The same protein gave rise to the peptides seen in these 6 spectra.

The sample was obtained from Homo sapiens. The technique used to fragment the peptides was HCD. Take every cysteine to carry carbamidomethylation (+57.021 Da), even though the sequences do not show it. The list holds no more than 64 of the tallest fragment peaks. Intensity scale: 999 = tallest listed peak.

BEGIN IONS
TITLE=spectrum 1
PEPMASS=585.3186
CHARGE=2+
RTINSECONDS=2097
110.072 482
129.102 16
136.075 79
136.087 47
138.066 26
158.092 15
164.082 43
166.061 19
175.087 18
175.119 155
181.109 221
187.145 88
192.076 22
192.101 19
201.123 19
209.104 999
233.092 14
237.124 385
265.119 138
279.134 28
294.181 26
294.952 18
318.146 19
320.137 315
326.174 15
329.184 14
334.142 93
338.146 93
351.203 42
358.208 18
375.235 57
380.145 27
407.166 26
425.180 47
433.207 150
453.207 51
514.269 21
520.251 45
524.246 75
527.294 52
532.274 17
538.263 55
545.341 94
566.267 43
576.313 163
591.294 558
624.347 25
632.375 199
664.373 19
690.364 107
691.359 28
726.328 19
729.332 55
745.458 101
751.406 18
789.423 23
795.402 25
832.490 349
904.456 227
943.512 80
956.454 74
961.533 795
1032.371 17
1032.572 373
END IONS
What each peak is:
m/z 175.119: y1
m/z 375.235: y3
m/z 545.341: y5
m/z 632.375: y6
m/z 745.458: y7
m/z 832.490: y8
m/z 961.533: y9
m/z 1032.572: y10
m/z 209.104: b2
m/z 338.146: b3
m/z 425.180: b4
m/z 538.263: b5
m/z 795.402: b8
m/z 158.092: y1-NH3
m/z 358.208: y3-NH3
m/z 320.137: b3-H2O
m/z 407.166: b4-H2O
m/z 520.251: b5-H2O
m/z 181.109: a2
m/z 576.313: precursor-H2O²⁺
m/z 201.123: internal SL
m/z 110.072: imm H
Assignment: HAESLSGLSLR 99%

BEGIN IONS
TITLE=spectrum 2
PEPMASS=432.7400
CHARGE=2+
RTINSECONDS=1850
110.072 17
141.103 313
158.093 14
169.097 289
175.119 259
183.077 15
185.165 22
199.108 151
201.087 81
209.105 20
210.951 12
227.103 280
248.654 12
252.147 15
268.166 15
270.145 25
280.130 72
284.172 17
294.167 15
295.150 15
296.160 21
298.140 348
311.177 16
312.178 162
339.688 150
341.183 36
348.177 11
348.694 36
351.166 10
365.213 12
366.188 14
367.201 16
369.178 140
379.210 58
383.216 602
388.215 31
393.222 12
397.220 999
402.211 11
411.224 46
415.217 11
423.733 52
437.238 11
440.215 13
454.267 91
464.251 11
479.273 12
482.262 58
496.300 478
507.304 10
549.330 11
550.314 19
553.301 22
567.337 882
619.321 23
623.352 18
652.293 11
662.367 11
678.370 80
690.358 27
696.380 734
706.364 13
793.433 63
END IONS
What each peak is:
m/z 175.119: y1
m/z 312.178: y2
m/z 383.216: y3
m/z 496.300: y4
m/z 248.654: y4²⁺
m/z 567.337: y5
m/z 284.172: y5²⁺
m/z 696.380: y6
m/z 348.694: y6²⁺
m/z 793.433: y7
m/z 397.220: y7²⁺
m/z 169.097: b2
m/z 298.140: b3
m/z 369.178: b4
m/z 482.262: b5
m/z 553.301: b6
m/z 690.358: b7
m/z 158.093: y1-NH3
m/z 294.167: y2-H2O
m/z 295.150: y2-NH3
m/z 366.188: y3-NH3
m/z 479.273: y4-NH3
m/z 550.314: y5-NH3
m/z 678.370: y6-H2O
m/z 339.688: y6-H2O²⁺
m/z 388.215: y7-H2O²⁺
m/z 280.130: b3-H2O
m/z 351.166: b4-H2O
m/z 464.251: b5-H2O
m/z 141.103: a2
m/z 270.145: a3
m/z 341.183: a4
m/z 454.267: a5
m/z 662.367: a7
m/z 423.733: precursor-H2O²⁺
m/z 183.077: internal EA-H2O
m/z 199.108: internal PE-CO
m/z 201.087: internal EA
m/z 209.105: internal AH
m/z 227.103: internal PE
m/z 393.222: internal AIAH
m/z 411.224: internal PEAI
m/z 619.321: internal PEAIAH
m/z 110.072: imm H
Assignment: APEAIAHR 99%

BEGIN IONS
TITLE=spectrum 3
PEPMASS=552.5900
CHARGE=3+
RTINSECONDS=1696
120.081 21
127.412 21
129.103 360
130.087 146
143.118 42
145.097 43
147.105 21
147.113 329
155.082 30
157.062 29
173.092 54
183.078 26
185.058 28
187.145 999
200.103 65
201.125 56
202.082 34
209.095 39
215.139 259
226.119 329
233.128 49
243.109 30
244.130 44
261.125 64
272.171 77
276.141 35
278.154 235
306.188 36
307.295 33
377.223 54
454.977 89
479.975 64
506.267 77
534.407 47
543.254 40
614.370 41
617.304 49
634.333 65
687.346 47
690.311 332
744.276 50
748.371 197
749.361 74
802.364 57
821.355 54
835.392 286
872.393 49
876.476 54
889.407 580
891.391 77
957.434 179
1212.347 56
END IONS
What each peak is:
m/z 147.113: y1
m/z 278.154: y2
m/z 377.223: y3
m/z 506.267: y4
m/z 634.333: y5
m/z 748.371: y6
m/z 835.392: y7
m/z 244.130: b2
m/z 690.311: b6
m/z 821.355: b7
m/z 129.103: y1-H2O
m/z 130.087: y1-NH3
m/z 261.125: y2-NH3
m/z 617.304: y5-NH3
m/z 226.119: b2-H2O
m/z 543.254: b5-H2O
Assignment: DKPYGEMSNQEVMK 90%

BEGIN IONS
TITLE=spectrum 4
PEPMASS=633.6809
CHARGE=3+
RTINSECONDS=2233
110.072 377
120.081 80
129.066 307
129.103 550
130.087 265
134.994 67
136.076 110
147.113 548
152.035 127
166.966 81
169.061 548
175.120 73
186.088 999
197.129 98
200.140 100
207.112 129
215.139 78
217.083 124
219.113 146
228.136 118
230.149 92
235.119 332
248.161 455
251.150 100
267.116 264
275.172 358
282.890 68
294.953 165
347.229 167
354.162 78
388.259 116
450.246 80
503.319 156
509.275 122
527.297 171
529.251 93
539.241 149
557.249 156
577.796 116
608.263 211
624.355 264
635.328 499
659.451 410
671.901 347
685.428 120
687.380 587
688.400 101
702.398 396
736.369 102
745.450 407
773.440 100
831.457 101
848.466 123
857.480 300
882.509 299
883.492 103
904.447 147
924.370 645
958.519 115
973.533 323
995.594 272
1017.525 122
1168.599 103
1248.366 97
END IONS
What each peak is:
m/z 147.113: y1
m/z 248.161: y2
m/z 347.229: y3
m/z 503.319: y5
m/z 745.450: y7
m/z 882.509: y8
m/z 995.594: y9
m/z 671.901: y12²⁺
m/z 857.480: y15²⁺
m/z 186.088: b2
m/z 557.249: b5
m/z 904.447: b8
m/z 1017.525: b9
m/z 509.275: b9²⁺
m/z 577.796: b10²⁺
m/z 129.103: y1-H2O
m/z 130.087: y1-NH3
m/z 230.149: y2-H2O
m/z 215.139: y4-NH3²⁺
m/z 848.466: y15-H2O²⁺
m/z 169.061: b2-NH3
m/z 539.241: b5-H2O
m/z 529.251: a5
m/z 235.119: internal HP
m/z 251.150: internal HI
m/z 110.072: imm H
m/z 120.081: imm F
Assignment: GQFSHPHILHLEGVVTK 99%

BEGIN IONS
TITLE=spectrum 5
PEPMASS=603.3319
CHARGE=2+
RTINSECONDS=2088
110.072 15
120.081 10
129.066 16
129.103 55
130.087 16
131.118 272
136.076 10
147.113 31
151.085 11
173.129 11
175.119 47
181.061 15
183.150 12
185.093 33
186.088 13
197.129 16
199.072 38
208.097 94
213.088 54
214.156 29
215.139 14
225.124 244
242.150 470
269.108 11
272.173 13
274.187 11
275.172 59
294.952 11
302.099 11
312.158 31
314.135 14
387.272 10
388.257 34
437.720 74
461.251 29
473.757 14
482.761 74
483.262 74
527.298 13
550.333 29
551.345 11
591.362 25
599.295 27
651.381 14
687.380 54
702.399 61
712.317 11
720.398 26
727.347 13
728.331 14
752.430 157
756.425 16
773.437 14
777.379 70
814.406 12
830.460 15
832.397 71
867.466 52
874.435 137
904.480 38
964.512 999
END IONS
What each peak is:
m/z 175.119: y1
m/z 274.187: y2
m/z 387.272: y3
m/z 550.333: y4
m/z 651.381: y5
m/z 752.430: y6
m/z 867.466: y7
m/z 964.512: y8
m/z 482.761: y8²⁺
m/z 242.150: b2
m/z 473.757: y8-H2O²⁺
m/z 225.124: b2-NH3
m/z 214.156: a2
m/z 185.093: internal PD-CO
m/z 213.088: internal PD
m/z 314.135: internal PDT
m/z 136.076: imm Y
m/z 483.262: y8²⁺ M+1
Assignment: LQPDTTYIVR 99%

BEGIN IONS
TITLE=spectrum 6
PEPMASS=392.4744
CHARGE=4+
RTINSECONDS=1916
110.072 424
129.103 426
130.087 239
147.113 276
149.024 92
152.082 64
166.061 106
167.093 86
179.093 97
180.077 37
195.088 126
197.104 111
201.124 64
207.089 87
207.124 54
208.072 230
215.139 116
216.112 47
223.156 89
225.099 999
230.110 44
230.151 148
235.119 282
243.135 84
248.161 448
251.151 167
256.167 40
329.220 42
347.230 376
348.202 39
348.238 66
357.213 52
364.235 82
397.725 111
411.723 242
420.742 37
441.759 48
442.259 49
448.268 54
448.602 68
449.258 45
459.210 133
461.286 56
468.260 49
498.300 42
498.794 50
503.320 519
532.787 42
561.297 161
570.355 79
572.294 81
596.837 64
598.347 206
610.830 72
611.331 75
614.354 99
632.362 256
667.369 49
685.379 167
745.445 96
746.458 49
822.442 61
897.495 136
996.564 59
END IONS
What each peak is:
m/z 147.113: y1
m/z 248.161: y2
m/z 347.230: y3
m/z 503.320: y5
m/z 632.362: y6
m/z 745.445: y7
m/z 441.759: y8²⁺
m/z 498.300: y9²⁺
m/z 448.268: y12³⁺
m/z 225.099: b2
m/z 459.210: b4
m/z 230.110: b4²⁺
m/z 572.294: b5
m/z 685.379: b6
m/z 822.442: b7
m/z 411.723: b7²⁺
m/z 532.787: b9²⁺
m/z 561.297: b10²⁺
m/z 610.830: b11²⁺
m/z 129.103: y1-H2O
m/z 130.087: y1-NH3
m/z 230.151: y2-H2O
m/z 329.220: y3-H2O
m/z 215.139: y4-NH3²⁺
m/z 614.354: y6-H2O
m/z 207.089: b2-H2O
m/z 667.369: b6-H2O
m/z 197.104: a2
m/z 201.124: internal VT
m/z 207.124: internal HP-CO
m/z 223.156: internal HI-CO
m/z 235.119: internal HP
m/z 243.135: internal LE
m/z 251.151: internal HI
m/z 256.167: internal GVV
m/z 348.202: internal PHI
m/z 357.213: internal GVVT
m/z 364.235: internal HIL
m/z 461.286: internal PHIL
m/z 598.347: internal PHILH
m/z 110.072: imm H
m/z 442.259: y8²⁺ M+1
m/z 448.602: y12³⁺ M+1
m/z 611.331: b11²⁺ M+1
Assignment: SHPHILHLEGVVTK 99%

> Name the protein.
Ephrin type-A receptor 1 (EPHA1, P21709).

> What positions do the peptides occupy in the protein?
HAESLSGLSLR (444-454), LQPDTTYIVR (506-515), GQFSHPHILHLEGVVTK (678-694), SHPHILHLEGVVTK (681-694), APEAIAHR (794-801), DKPYGEMSNQEVMK (824-837).

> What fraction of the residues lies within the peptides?
The covered part amounts to 60 of 976 residues (6%).